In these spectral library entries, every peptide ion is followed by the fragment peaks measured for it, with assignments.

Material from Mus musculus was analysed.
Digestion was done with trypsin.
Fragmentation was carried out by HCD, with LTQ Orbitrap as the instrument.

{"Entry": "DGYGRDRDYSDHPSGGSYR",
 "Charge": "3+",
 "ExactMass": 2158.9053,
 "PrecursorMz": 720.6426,
 "peakList": [[148.112, 100], [1265.584, 73], [723.342, 54, "y7"], [860.397, 46, "y8"], [593.250, 38, "b10^2"], [136.076, 35, "immonium Y"], [650.763, 33, "b11^2"], [175.119, 30, "y1"], [110.071, 24, "immonium H"], [1266.569, 23], [626.284, 22, "y6"], [1283.502, 20, "b11-NH3"], [557.258, 13], [711.898, 12], [410.688, 11, "b7^2"], [1136.541, 11], [539.260, 11, "y5"], [603.365, 11], [1248.567, 11], [468.201, 10, "b8^2"], [1247.557, 10], [178.194, 10], [682.635, 9], [362.176, 9, "y7^2"], [614.782, 8], [1168.479, 8, "b10-NH3"], [712.410, 8], [706.322, 8, "y7-NH3"], [235.119, 8, "internal-HP"], [1169.463, 8], [842.396, 8, "y8-H2O"], [158.091, 7, "y1-NH3"], [715.311, 7], [676.628, 7], [532.333, 7], [549.239, 7, "b5"], [849.429, 7], [1307.728, 7], [803.349, 7, "b7-NH3"], [584.740, 7, "b10-NH3^2"], [948.389, 6], [164.106, 6], [1137.523, 6], [148.097, 6], [1049.521, 6], [686.269, 6], [843.374, 6, "y8-NH3"], [428.672, 6], [691.367, 6], [193.097, 6], [1254.690, 5], [930.599, 5], [388.262, 5], [1475.828, 5], [637.266, 5], [661.774, 5, "y12-H2O^2"], [918.382, 5, "b8-NH3"], [130.086, 5], [738.482, 5], [166.118, 5], [900.455, 5], [642.249, 5, "b11-NH3^2"], [1327.809, 5], [223.106, 5]]}
Posterior probability: 0.99

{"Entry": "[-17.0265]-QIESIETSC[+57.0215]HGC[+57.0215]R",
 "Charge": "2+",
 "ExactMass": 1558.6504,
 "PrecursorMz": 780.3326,
 "peakList": [[148.097, 100], [118.153, 26], [175.119, 23, "y1"], [1415.638, 20], [1006.377, 18, "y8"], [130.085, 17], [197.128, 16, "a2"], [131.069, 15], [877.343, 14, "y7"], [771.882, 10], [129.054, 10], [199.070, 10], [112.075, 10], [423.188, 9, "b4-H2O"], [1035.531, 9], [762.868, 9], [225.122, 9, "b2"], [1034.535, 8], [392.172, 7, "y3"], [136.075, 7], [772.394, 6], [171.075, 6], [354.164, 6, "b3"], [149.080, 6], [771.375, 6], [776.293, 6, "y6"], [1233.164, 6], [296.170, 6], [213.087, 6], [689.264, 6, "y5"], [615.311, 6], [1499.811, 5], [217.082, 5], [1377.632, 5], [1258.637, 5], [493.245, 5], [173.128, 5], [874.450, 5], [110.071, 5, "immonium H"], [178.188, 5], [1120.496, 5], [529.233, 5, "y4"], [621.827, 5], [856.439, 5], [898.481, 5], [715.915, 5], [748.394, 5], [974.036, 5], [314.178, 5], [988.352, 5], [169.133, 5], [1395.644, 5], [1144.540, 5], [991.494, 5], [116.070, 5], [265.192, 5], [721.630, 5], [537.799, 4], [215.140, 4], [275.558, 4], [346.351, 4], [761.850, 4], [441.203, 4, "b4"], [767.377, 4]]}
Posterior probability: 0.99

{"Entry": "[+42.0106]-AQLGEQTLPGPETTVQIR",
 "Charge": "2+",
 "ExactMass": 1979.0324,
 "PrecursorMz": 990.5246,
 "peakList": [[1097.596, 100, "y10"], [242.114, 56, "b2"], [355.198, 25, "b3"], [412.219, 20, "b4"], [175.119, 12, "y1"], [1080.570, 9, "y10-NH3"], [752.360, 8, "b7-H2O"], [212.103, 7, "internal-QT-H2O"], [717.427, 7, "y6"], [1311.728, 7, "y12"], [1211.687, 7, "y11+i"], [1210.681, 6, "y11"], [398.167, 6], [327.203, 6, "a3"], [1000.540, 6, "y9"], [1053.564, 5], [300.155, 5, "internal-LGE"], [416.261, 5, "y3"], [541.264, 5, "b5"], [511.247, 5], [381.181, 5], [187.070, 5, "internal-GE"], [943.533, 5], [972.591, 5], [428.214, 5, "internal-QLGE"], [810.401, 4], [464.213, 4], [288.203, 4, "y2"], [1079.583, 3, "y10-H2O"], [214.119, 3, "a2"], [1626.856, 3], [923.481, 3], [230.114, 3, "internal-QT"], [565.262, 3], [616.380, 3, "y5"], [114.055, 3, "b1"], [664.325, 3], [341.146, 3], [323.137, 3], [227.103, 3, "internal-PE"], [315.130, 3, "internal-GEQ"], [395.192, 3, "b4-NH3"], [515.330, 3, "y4"], [121.951, 3], [213.086, 2], [682.340, 2], [380.159, 2], [353.183, 2], [482.225, 2, "internal-PGPET"], [416.179, 2, "internal-GEQT"], [258.109, 2, "internal-EQ"], [1037.561, 2], [529.260, 2], [325.187, 2], [136.076, 2], [792.387, 2], [639.314, 2], [199.106, 2, "internal-PE-CO"], [310.177, 2], [338.173, 2, "b3-NH3"], [158.092, 2, "y1-NH3"], [299.173, 2, "internal-QLG"], [944.521, 2], [770.375, 2, "b7"]]}
Posterior probability: 0.99

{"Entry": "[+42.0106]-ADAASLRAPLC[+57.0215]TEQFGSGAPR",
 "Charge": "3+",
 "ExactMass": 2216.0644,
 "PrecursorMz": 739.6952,
 "peakList": [[544.284, 100, "y6"], [300.119, 90, "b3"], [691.352, 72, "y7"], [229.082, 63, "b2"], [819.411, 57, "y8"], [255.145, 54, "y2-NH3"], [715.447, 50], [924.484, 50], [923.368, 49], [798.414, 44, "b8"], [959.487, 42, "y18^2"], [727.373, 42, "b7"], [923.954, 36, "y17^2"], [272.172, 35, "y2"], [1008.548, 35, "b10"], [615.914, 31], [272.126, 30, "a3"], [175.119, 29, "y1"], [515.331, 29], [1049.501, 28, "y10"], [980.551, 28, "a10"], [371.154, 25, "b4"], [402.247, 25], [770.419, 24, "a8"], [802.389, 24, "y8-NH3"], [922.865, 23], [400.228, 22, "y4"], [948.451, 22, "y9"], [487.264, 22, "y5"], [120.081, 20, "immonium F"], [1209.531, 19, "y11"], [615.583, 19], [136.076, 17], [924.973, 15], [1419.675, 15, "y13"], [628.417, 13], [492.254, 13], [440.177, 13, "b5-H2O"], [1168.579, 12, "b11"], [561.217, 12], [880.457, 12, "y16^2"], [1398.678, 12, "b13"], [823.911, 12, "y15^2"], [995.011, 11, "y19^2"], [1370.671, 11, "a13"], [1077.569, 11], [880.946, 10], [187.071, 10, "internal-DA"], [357.224, 10, "internal-SLR"], [915.452, 9, "y17-NH3^2"], [173.128, 9, "internal-SL-CO"], [428.263, 9, "internal-ASLR"], [201.123, 9, "internal-SL"], [499.301, 9], [343.207, 9, "y3"], [458.190, 8, "b5"], [533.221, 8], [133.043, 8, "immonium C(cam)"], [1490.713, 8, "y14"], [158.092, 8, "y1-NH3"], [212.139, 8], [183.149, 8], [240.098, 8], [833.449, 7]]}
Posterior probability: 0.99

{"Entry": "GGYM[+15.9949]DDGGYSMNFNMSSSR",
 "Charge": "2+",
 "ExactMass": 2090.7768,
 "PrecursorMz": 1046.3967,
 "peakList": [[136.076, 100, "immonium Y"], [1160.482, 64, "y10"], [278.114, 45, "b3"], [148.097, 40], [436.216, 37, "y4"], [1437.599, 37, "y13"], [175.119, 35, "y1"], [942.410, 35, "y8"], [681.301, 33, "y6"], [828.365, 31, "y7"], [1438.584, 29], [1073.459, 22, "y9"], [567.259, 21, "y5"], [349.184, 19, "y3"], [230.079, 18, "internal-DGG"], [1029.658, 18], [1323.548, 18, "y11"], [263.070, 16, "internal-M[+15.9949]D"], [1380.576, 16, "y12"], [492.243, 15], [262.151, 14, "y2"], [262.118, 14, "internal-NF"], [1074.445, 13], [178.196, 12], [573.198, 11], [378.096, 10, "internal-M[+15.9949]DD"], [1668.658, 10], [664.265, 9, "y6-NH3"], [246.091, 9, "internal-MN"], [199.070, 9], [1553.632, 9, "y14+i"], [417.161, 9], [288.119, 9], [270.108, 8], [591.208, 8, "b6-CH4SO"], [1552.629, 8, "y14"], [1142.474, 8, "y10-H2O"], [158.091, 8, "y1-NH3"], [925.382, 7, "y8-NH3"], [425.148, 7, "b4"], [333.121, 7, "internal-SMN"], [332.156, 7, "y3-NH3"], [426.134, 7, "internal-YM[+15.9949]D"], [1667.615, 6, "y15"], [245.124, 6, "y2-NH3"], [131.070, 6], [630.216, 6], [1420.578, 6, "y13-NH3"], [250.118, 6, "a3"], [345.104, 6, "internal-DDGG"], [130.086, 6], [314.097, 6], [1503.780, 6], [1143.460, 6, "y10-NH3"], [568.253, 5], [517.225, 5], [365.147, 5, "internal-GGYS"], [221.091, 5, "internal-GY"], [193.096, 5, "internal-GY-CO"], [1504.811, 5], [665.283, 5], [490.165, 5], [304.130, 5], [219.078, 5, "internal-SM"]]}
Posterior probability: 0.99